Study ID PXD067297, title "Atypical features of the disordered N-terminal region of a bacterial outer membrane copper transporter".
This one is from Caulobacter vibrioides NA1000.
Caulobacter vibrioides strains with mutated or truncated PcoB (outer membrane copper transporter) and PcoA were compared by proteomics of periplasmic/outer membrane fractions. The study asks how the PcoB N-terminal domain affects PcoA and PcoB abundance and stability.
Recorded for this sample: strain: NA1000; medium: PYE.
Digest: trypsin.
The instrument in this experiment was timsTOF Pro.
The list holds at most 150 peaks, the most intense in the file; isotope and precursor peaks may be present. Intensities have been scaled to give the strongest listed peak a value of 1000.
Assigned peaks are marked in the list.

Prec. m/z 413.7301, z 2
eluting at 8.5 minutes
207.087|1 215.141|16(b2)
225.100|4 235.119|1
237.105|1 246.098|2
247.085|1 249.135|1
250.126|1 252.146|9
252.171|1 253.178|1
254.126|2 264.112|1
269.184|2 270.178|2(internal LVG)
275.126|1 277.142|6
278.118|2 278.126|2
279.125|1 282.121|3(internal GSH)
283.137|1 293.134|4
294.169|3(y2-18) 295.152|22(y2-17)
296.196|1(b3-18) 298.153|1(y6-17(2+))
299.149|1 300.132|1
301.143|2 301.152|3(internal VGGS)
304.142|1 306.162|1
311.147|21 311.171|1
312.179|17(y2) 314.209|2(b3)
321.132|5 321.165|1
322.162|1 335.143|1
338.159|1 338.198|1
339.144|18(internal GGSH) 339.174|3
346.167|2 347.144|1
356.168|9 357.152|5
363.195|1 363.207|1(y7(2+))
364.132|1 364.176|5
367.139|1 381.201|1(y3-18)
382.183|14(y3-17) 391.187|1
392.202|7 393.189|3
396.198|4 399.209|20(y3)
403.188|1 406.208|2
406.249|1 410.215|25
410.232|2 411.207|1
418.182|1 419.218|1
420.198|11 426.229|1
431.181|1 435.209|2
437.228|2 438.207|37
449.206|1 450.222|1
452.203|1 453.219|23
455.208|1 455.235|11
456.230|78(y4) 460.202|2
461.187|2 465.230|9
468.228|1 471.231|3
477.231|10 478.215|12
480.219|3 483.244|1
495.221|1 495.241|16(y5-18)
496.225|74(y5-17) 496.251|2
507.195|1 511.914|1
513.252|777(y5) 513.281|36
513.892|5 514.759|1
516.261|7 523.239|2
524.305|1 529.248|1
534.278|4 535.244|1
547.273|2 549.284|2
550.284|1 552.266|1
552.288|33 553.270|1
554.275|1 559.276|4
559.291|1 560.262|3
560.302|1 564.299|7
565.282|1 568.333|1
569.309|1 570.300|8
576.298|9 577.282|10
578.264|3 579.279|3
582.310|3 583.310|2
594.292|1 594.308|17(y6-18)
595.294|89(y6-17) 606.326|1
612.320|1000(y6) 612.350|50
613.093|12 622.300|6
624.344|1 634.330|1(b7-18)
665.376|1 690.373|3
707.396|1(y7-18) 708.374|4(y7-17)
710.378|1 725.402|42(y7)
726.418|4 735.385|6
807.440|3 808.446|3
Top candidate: TLVGGSHR
Confidence: almost certain
Mods: none | Elemental formula: C34H59N13O11 | Precursor error: -0.1 ppm | Matched intensity: 80% | Bonds covered: 6 of 7 | Taxon: Caulobacter vibrioides | Measured neutral mass: 825.446 Da